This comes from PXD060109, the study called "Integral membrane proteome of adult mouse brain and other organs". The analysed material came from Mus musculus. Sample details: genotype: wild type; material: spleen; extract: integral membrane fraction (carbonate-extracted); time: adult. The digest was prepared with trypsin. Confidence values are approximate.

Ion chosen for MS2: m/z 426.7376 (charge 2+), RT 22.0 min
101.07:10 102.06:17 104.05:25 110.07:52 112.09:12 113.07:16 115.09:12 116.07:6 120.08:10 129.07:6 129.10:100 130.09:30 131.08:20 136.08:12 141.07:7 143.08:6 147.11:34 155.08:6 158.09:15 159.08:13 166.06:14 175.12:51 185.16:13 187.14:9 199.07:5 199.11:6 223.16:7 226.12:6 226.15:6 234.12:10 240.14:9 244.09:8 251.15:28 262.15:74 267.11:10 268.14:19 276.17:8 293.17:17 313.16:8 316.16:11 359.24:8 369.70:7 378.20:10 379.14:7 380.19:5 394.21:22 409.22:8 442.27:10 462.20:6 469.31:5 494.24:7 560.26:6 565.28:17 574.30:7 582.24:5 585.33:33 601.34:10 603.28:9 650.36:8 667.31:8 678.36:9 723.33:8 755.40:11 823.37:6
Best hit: unidentified